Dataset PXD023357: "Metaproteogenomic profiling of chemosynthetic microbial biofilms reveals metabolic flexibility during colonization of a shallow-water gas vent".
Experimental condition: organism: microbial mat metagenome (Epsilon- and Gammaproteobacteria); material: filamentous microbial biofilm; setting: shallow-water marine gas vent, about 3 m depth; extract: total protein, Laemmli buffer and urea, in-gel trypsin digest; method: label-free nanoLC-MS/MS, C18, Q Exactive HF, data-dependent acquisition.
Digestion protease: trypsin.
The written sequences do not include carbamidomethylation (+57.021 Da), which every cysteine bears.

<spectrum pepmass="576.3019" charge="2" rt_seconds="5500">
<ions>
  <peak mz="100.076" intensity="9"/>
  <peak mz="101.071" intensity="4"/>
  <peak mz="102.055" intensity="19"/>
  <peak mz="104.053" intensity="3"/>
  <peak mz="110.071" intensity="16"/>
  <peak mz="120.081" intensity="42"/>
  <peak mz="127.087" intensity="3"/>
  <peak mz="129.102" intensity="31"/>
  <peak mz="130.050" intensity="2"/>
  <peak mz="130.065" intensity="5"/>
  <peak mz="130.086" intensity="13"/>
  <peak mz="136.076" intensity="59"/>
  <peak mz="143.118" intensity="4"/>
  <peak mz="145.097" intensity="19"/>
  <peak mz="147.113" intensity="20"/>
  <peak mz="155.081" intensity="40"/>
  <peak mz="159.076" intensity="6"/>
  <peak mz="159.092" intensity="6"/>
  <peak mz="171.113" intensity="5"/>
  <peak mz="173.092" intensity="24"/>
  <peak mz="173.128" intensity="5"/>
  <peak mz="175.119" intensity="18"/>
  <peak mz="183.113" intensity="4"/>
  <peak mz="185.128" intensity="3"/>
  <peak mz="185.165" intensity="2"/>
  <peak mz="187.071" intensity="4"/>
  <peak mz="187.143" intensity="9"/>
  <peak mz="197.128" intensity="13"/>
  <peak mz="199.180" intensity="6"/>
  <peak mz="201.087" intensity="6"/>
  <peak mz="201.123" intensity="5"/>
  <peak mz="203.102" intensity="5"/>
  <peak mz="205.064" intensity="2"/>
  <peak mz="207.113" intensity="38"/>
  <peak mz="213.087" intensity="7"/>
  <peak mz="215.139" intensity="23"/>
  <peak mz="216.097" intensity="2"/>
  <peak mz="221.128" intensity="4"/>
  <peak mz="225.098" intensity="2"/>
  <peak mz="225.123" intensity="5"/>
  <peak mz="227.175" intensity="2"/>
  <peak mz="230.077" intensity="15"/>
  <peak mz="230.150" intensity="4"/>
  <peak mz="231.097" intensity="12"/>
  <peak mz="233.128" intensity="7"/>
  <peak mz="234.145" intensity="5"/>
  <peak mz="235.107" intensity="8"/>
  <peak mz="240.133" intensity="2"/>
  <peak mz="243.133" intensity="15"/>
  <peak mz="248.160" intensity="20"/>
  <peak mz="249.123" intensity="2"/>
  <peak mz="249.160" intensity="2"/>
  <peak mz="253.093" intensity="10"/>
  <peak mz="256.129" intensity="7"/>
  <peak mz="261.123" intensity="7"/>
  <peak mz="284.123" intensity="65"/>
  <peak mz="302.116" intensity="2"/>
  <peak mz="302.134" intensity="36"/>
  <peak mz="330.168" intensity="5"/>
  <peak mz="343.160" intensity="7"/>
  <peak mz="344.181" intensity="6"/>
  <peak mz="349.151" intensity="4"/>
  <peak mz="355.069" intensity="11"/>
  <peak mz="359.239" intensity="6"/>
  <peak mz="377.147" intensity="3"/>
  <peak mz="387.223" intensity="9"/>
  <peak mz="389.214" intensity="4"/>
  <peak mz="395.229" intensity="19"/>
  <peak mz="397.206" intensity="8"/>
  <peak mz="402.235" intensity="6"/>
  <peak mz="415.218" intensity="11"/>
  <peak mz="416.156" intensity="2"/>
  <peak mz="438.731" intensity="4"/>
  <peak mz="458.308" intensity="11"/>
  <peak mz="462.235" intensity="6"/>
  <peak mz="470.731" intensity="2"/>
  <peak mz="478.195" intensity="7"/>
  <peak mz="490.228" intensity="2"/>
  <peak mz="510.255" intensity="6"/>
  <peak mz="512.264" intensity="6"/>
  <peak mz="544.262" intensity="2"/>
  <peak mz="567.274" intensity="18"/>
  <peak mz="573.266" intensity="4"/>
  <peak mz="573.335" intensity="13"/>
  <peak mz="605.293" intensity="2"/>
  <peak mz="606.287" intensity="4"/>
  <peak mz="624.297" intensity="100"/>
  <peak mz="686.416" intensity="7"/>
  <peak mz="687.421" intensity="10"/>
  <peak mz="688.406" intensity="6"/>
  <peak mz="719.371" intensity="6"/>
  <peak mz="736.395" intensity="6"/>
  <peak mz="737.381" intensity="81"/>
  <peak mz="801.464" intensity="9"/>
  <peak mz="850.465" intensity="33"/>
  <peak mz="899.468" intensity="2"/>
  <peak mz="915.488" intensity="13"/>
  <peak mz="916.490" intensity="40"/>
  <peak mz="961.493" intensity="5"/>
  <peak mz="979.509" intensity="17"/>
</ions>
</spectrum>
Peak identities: 147.113 is y1 +K; 248.160 is y2 +T; 395.229 is y3 +F; 510.255 is y4 +D; 567.274 is y5 +G; 624.297 is y6 +G; 737.381 is y7 +L; 850.465 is y8 +I; 979.509 is y9 +E; 173.092 is b2 +AT; 302.134 is b3 +E; 415.218 is b4 +I; 129.102 is y1-18; 130.086 is y1-17; 230.150 is y2-18; 606.287 is y6-18; 719.371 is y7-18; 961.493 is y9-18; 155.081 is b2-18; 284.123 is b3-18; 397.206 is b4-18; 145.097 is a2; 387.223 is a4; 143.118 is int. LG-28; 171.113 is int. LG; 199.180 is int. IL-28; 203.102 is int. TE-28; 213.087 is int. TE-18; 215.139 is int. EI-28; 221.128 is int. FT-28; 225.123 is int. EI-18; 227.175 is int. IL; 230.077 is int. GGD; 231.097 is int. TE; 243.133 is int. EI; 249.123 is int. FT; 343.160 is int. LGGD; 344.181 is int. TEI; 377.147 is int. GGDF; 102.055 is imm(E); 120.081 is imm(F)
Peptide candidates:
1. ATEILGGDFTK	0.50
2. ATELLGGDFTK	0.50
The I/L forms fit the peaks equally well.